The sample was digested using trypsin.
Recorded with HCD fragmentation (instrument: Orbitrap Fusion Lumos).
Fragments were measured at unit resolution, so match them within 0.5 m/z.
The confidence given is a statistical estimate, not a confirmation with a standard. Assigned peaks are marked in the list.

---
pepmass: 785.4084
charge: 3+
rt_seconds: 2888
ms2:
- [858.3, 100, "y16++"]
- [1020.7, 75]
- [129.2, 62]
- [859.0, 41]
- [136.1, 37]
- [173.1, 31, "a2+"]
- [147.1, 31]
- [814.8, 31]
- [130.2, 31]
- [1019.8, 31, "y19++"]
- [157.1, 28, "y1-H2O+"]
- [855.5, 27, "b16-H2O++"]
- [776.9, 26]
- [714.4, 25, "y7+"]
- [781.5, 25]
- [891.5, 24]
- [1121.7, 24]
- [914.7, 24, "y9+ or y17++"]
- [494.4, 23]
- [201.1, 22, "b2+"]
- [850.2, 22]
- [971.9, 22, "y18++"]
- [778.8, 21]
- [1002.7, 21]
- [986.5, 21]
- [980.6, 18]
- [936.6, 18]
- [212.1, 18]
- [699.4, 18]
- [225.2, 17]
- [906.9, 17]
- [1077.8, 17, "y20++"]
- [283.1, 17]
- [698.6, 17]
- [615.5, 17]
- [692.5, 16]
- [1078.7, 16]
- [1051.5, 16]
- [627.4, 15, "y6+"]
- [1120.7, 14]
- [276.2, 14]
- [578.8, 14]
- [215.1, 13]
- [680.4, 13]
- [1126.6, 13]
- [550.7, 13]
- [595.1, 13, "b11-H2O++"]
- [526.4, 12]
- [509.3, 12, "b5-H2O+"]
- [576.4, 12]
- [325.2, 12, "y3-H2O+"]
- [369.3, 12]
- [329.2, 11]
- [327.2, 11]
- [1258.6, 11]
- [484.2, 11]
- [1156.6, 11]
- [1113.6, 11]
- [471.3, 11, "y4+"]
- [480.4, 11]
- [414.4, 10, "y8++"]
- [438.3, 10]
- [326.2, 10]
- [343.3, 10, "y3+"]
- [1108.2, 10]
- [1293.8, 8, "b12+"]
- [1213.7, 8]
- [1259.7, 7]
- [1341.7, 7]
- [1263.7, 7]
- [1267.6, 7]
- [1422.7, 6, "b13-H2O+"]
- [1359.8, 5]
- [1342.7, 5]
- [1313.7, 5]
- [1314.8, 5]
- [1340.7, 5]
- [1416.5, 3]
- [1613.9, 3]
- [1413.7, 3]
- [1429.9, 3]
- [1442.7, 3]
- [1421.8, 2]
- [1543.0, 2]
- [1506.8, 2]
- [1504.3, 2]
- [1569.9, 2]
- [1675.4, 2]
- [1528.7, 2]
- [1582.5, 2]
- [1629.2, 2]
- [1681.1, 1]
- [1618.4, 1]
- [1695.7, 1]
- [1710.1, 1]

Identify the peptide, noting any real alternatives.
ISDPNLPPRSESFSISGVQPAR, 0.99